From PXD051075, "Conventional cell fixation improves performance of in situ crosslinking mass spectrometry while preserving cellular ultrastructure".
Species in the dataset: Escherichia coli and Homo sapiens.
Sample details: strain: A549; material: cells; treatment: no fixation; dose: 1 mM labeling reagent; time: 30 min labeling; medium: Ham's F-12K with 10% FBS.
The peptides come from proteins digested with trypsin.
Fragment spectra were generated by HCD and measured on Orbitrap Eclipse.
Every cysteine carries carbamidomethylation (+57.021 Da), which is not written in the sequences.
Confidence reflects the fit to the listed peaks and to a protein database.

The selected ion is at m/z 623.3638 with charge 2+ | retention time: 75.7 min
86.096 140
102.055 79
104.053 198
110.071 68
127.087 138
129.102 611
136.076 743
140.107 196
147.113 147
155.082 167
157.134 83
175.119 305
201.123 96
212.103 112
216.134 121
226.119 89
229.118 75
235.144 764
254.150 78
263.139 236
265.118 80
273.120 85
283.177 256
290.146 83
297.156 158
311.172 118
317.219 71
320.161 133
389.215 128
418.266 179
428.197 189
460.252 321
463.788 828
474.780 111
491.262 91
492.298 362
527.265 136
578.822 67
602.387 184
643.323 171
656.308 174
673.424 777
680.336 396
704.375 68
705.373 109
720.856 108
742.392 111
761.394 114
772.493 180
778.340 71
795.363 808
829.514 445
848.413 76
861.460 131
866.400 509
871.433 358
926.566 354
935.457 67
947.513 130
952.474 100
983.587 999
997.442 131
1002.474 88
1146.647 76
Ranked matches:
1. VYGPGVAK(prop)TGLK 0.90
Modifications: propionylation on K8
Formula: C58H96N14O16
Monoisotopic mass: 1244.7129 Da
Precursor error: +0.1 ppm
Share of listed intensity explained: 54%
Bonds covered: 10 of 11
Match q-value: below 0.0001
Protein match: Filamin-A (FLNA, P21333)
Position in protein: 774-785
Explained peaks: 86.096 (immonium L/I); 127.087 (internal-GP-CO); 129.102 (y1-H2O); 136.076 (immonium Y); 147.113 (y1); 155.082 (internal-GP); 212.103 (internal-GPG); 235.144 (a2); 254.150 (internal-PGV); 263.139 (b2); 311.172 (internal-GPGV); 317.219 (y3); 320.161 (b3); 418.266 (y4); 463.788 (y9^2); 492.298 (y10^2); 602.387 (y5); 673.424 (y6); 772.493 (y7); 829.514 (y8); 926.566 (y9); 983.587 (y10); 1146.647 (y11)